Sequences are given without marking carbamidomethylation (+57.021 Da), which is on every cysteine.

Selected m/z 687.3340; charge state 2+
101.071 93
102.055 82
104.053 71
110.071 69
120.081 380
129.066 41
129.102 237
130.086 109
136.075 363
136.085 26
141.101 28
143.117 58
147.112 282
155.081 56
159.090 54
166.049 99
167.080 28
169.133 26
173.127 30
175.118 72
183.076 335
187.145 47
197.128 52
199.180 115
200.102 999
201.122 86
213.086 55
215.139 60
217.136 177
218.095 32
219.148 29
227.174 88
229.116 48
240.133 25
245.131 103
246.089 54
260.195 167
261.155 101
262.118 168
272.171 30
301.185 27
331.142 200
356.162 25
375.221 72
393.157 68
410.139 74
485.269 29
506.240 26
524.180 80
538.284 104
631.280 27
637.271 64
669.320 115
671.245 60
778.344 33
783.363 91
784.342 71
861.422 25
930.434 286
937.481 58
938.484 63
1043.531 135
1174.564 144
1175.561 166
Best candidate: AQMIFNMYDIK
How sure: 99%
Mods: none
Cleavages seen: 9 of 10
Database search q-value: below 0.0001
Source protein: NAD(P)H oxidase (H2O2-forming) (MEDL_7909, A0A8S3QDP3)
Residues: 909-919
Marked peaks:
mz,ion
147.112,y1
260.195,y2
375.221,y3
538.284,y4
669.320,y5
783.363,y6
930.434,y7
1174.564,y9
200.102,b2
331.142,b3
129.102,y1-H2O
130.086,y1-NH3
183.076,b2-NH3
201.122,DI-CO internal
217.136,MI-CO internal
218.095,NM-CO internal
229.116,DI internal
245.131,MI internal
246.089,NM internal
262.118,FN internal
393.157,FNM internal
410.139,MYD internal
506.240,MIFN internal
524.180,NMYD internal
101.071,imm(Q)
104.053,imm(M)
120.081,imm(F)
136.075,imm(Y)
1175.561,y9 isotope

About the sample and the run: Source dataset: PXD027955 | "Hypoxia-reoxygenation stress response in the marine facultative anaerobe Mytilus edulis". Species of origin: Mytilus edulis. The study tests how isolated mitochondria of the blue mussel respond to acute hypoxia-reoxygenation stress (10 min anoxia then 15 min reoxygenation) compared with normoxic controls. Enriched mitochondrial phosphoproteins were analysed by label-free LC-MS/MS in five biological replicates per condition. Sample conditions: material: digestive gland mitochondria; extract: phosphoprotein enrichment; treatment: hypoxia-reoxygenation (10 min anoxia, 15 min reoxygenation). Enzyme used for proteolysis: trypsin. The experiment used Q Exactive as its mass spectrometer.